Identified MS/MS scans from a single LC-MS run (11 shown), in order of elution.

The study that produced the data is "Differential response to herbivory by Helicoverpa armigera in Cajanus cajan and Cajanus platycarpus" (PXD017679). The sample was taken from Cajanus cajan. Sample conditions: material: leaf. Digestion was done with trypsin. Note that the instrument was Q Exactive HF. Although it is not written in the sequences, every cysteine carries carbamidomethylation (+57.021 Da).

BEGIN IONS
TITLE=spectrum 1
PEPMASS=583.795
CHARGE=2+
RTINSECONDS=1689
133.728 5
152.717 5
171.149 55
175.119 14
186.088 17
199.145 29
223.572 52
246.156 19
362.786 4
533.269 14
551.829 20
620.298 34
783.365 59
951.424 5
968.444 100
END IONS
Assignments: y1 = 175.119, y2 = 246.156, y5 = 533.269, y6 = 620.298, y7 = 783.365, y9 = 968.444, b2 = 199.145, y9-NH3 = 951.424, a2 = 171.149, internal GQ = 186.088
Matches:
  VVGQYSSAEAR [very strong, 99%]
Chemical formula: C49H79N15O18 | Explained intensity: 80% | Bonds covered: 6 of 10 | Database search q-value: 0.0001 | Measured neutral mass: 1165.575 Da

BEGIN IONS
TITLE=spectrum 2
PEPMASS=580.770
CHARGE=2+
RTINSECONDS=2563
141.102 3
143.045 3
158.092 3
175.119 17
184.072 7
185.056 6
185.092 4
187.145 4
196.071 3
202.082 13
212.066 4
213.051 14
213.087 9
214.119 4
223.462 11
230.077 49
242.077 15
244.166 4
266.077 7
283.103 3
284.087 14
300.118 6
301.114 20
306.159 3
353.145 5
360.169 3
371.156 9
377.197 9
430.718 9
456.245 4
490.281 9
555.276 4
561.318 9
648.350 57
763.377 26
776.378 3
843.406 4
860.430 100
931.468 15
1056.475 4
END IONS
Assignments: y1 = 175.119, y2 = 306.159, y3 = 377.197, y4 = 490.281, y5 = 561.318, y6 = 648.350, y7 = 763.377, y8 = 860.430, y8²⁺ = 430.718, y9 = 931.468, b2 = 230.077, b3 = 301.114, y1-NH3 = 158.092, y3-NH3 = 360.169, y8-NH3 = 843.406, b2-H2O = 212.066, b2-NH3 = 213.051, b3-H2O = 283.103, b3-NH3 = 284.087, a2 = 202.082, internal PD-CO = 185.092, internal PD = 213.087, internal PDS = 300.118, internal APDS = 371.156, internal PDSAIA = 555.276
Matches:
  NDAPDSAIAMR [very strong, 99%]
Chemical formula: C46H77N15O18S | Explained intensity: 84% | Bonds covered: 9 of 10 | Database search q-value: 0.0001 | Measured neutral mass: 1159.525 Da

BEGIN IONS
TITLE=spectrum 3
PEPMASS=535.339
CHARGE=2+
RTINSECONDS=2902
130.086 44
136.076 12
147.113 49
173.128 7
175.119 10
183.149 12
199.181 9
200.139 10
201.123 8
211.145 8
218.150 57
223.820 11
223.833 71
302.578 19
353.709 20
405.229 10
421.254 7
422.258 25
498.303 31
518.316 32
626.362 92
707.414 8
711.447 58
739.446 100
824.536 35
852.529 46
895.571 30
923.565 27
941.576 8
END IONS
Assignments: y1 = 147.113, y2 = 218.150, b4 = 498.303, b5 = 626.362, b6 = 739.446, b7 = 852.529, b8 = 923.565, y1-NH3 = 130.086, y2-H2O = 200.139, y2-NH3 = 201.123, a6 = 711.447, a7 = 824.536, a8 = 895.571
Matches:
  RIVEQLLAK [very strong, 99%]
Chemical formula: C48H88N14O13 | Explained intensity: 69% | Bonds covered: 5 of 8 | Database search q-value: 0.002 | Measured neutral mass: 1068.663 Da

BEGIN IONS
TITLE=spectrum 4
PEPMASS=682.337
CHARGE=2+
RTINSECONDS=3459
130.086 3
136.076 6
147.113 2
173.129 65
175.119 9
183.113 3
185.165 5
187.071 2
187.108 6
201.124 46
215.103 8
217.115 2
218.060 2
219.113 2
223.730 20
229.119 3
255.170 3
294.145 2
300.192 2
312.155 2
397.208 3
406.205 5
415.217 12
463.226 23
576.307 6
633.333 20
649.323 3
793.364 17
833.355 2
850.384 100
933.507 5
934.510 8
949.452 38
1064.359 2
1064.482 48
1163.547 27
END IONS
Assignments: y1 = 175.119, y4 = 406.205, y5 = 463.226, y6 = 576.307, y7 = 633.333, y8 = 793.364, y9 = 850.384, y10 = 949.452, y11 = 1064.482, y12 = 1163.547, b2 = 201.124, b3 = 300.192, b4 = 415.217, y9-NH3 = 833.355, b2-H2O = 183.113, b4-H2O = 397.208, a2 = 173.129, internal VD-CO = 187.108, internal VD = 215.103, internal GC = 218.060
Matches:
  SIVDVGCGIGGSSR [very strong, 99%]
Chemical formula: C54H94N18O21S | Explained intensity: 87% | Bonds covered: 10 of 13 | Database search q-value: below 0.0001 | Measured neutral mass: 1362.659 Da

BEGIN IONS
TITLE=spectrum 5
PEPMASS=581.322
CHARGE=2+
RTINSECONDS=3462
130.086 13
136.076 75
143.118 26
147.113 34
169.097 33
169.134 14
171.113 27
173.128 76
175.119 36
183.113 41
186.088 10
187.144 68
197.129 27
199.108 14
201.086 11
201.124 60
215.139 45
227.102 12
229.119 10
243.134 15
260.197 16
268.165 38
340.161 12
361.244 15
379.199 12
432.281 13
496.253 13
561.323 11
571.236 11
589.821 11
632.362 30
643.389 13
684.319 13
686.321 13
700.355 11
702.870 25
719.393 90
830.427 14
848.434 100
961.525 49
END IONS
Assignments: y1 = 147.113, y2 = 260.197, y3 = 361.244, y4 = 432.281, y5 = 561.323, y6 = 632.362, y7 = 719.393, y8 = 848.434, y9 = 961.525, b2 = 201.124, y1-NH3 = 130.086, y8-H2O = 830.427, b2-H2O = 183.113, a2 = 173.128, internal TI-CO = 187.144, internal TI-H2O = 197.129, internal AE = 201.086, internal TI = 215.139, internal IE = 243.134
Matches:
  VTIESAEATLK [very strong, 99%]
Chemical formula: C50H88N12O19 | Explained intensity: 63% | Bonds covered: 9 of 10 | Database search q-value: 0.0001 | Measured neutral mass: 1160.629 Da

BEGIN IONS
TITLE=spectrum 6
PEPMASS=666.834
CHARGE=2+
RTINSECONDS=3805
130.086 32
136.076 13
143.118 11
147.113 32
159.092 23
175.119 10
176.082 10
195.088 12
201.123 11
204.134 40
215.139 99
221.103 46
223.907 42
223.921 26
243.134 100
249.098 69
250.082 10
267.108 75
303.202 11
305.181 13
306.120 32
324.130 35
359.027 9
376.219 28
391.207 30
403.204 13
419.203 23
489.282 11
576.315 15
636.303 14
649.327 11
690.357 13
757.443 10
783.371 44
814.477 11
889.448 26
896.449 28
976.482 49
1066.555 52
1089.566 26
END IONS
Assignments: y1 = 147.113, y3 = 305.181, y4 = 376.219, y6 = 636.303, y7 = 783.371, y8 = 896.449, y10 = 1066.555, b2 = 267.108, b3 = 324.130, y1-NH3 = 130.086, y2-NH3 = 201.123, b2-H2O = 249.098, b3-H2O = 306.120, b4-H2O = 419.203, internal HG = 195.088
Matches:
  EHGLIFMEASAK [very strong, 99%]
Chemical formula: C59H93N15O18S | Explained intensity: 43% | Bonds covered: 8 of 11 | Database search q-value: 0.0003 | Measured neutral mass: 1331.653 Da

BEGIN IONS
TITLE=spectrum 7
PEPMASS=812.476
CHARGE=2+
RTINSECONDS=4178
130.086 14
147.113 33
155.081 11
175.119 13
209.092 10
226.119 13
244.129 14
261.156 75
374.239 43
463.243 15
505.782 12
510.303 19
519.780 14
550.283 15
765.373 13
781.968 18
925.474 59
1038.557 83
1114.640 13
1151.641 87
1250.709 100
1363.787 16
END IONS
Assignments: y1 = 147.113, y2 = 261.156, y3 = 374.239, y10 = 1114.640, b6 = 510.303, b10 = 925.474, b10²⁺ = 463.243, b11 = 1038.557, b11²⁺ = 519.780, b12 = 1151.641, b13 = 1250.709, b14 = 1363.787, y1-NH3 = 130.086, y2-NH3 = 244.129, b3-NH3 = 226.119, internal GP = 155.081
Matches:
  KGGPGITQADLLVINK [strong, 90%]
Chemical formula: C72H126N20O22 | Explained intensity: 88% | Bonds covered: 7 of 15 | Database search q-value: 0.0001 | Measured neutral mass: 1622.937 Da

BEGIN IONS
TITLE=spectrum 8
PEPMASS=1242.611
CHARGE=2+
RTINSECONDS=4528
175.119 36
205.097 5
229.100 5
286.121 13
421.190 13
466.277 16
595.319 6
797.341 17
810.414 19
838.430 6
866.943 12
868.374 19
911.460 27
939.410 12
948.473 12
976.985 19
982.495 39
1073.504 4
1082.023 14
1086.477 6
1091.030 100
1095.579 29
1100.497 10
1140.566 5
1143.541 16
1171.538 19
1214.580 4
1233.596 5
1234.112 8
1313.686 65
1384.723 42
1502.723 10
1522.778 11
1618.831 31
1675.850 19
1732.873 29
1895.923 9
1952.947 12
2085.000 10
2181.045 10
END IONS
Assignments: y1 = 175.119, y3 = 466.277, y4 = 595.319, y6 = 810.414, y7 = 911.460, y8 = 982.495, y9 = 1095.579, y11 = 1313.686, y12 = 1384.723, y14 = 1618.831, y15 = 1675.850, y15²⁺ = 838.430, y16 = 1732.873, y16²⁺ = 866.943, y17 = 1895.923, y17²⁺ = 948.473, y18 = 1952.947, y18²⁺ = 976.985, y20 = 2181.045, y20²⁺ = 1091.030, y21²⁺ = 1140.566, b2 = 205.097, b11 = 1100.497, b12 = 1171.538, b15 = 1502.723, y20-H2O²⁺ = 1082.023, a12 = 1143.541, precursor-H2O²⁺ = 1233.596, internal PM = 229.100, internal PMG = 286.121
Matches:
  FGVPMGYGGPHAAFLATSQEYKR [very strong, 99%]
Chemical formula: C114H166N30O31S | Explained intensity: 86% | Bonds covered: 16 of 22 | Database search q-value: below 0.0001 | Measured neutral mass: 2483.207 Da

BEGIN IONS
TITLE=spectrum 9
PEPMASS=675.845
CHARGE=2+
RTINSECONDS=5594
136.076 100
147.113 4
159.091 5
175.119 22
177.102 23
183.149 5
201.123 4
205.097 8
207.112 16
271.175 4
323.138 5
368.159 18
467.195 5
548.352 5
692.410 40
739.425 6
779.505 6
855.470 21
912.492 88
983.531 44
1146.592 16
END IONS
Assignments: y1 = 175.119, y4 = 548.352, y6 = 692.410, y7 = 855.470, y8 = 912.492, y9 = 983.531, y10 = 1146.592, b2 = 205.097, b3 = 368.159, y2-NH3 = 271.175, a2 = 177.102, Y immonium = 136.076
Matches:
  GFYAGYGSFLLR [very strong, 99%]
Chemical formula: C66H91N15O16 | Explained intensity: 87% | Bonds covered: 7 of 11 | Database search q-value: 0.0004 | Measured neutral mass: 1349.675 Da

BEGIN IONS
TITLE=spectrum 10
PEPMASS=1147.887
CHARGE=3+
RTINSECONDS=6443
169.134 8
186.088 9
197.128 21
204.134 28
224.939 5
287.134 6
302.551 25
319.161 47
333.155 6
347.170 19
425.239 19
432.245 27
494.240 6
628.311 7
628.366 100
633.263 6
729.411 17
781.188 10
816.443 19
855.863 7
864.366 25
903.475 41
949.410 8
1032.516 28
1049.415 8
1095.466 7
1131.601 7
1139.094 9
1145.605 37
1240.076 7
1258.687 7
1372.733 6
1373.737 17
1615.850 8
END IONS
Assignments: y2 = 204.134, y3 = 319.161, y4 = 432.245, y6 = 628.366, y7 = 729.411, y8 = 816.443, y9 = 903.475, y10 = 1032.516, y11 = 1145.605, y12 = 1258.687, y13 = 1372.733, y16 = 1615.850, b3 = 347.170, b4 = 494.240, b10 = 1095.466, b9-NH3 = 949.410, internal PV-CO = 169.134, internal GQ = 186.088, internal PV = 197.128, internal GQT = 287.134, internal FGQ = 333.155, internal PVID = 425.239
Matches:
  QAFFGQTDAEGGFDANAVATANILESSTPVIDGK [strong, 90%]
Chemical formula: C150H229N39O54 | Explained intensity: 78% | Bonds covered: 15 of 33 | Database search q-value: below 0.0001 | Measured neutral mass: 3440.639 Da

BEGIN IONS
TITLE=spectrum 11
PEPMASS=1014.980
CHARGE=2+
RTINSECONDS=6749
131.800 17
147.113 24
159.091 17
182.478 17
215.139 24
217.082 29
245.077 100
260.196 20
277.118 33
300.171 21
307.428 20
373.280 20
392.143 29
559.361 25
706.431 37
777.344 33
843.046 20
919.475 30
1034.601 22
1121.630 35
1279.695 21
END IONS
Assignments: y1 = 147.113, y2 = 260.196, y3 = 373.280, y4 = 559.361, y5 = 706.431, y8 = 1034.601, y9 = 1121.630, y11 = 1279.695, b2 = 245.077, b3 = 392.143, a2 = 217.082, internal EF = 277.118, internal WL = 300.171, W immonium = 159.091
Matches:
  DEFEDNSASSQIFWLLK [very strong, 99%]
Chemical formula: C92H133N21O31 | Explained intensity: 73% | Bonds covered: 10 of 16 | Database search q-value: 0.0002 | Measured neutral mass: 2027.945 Da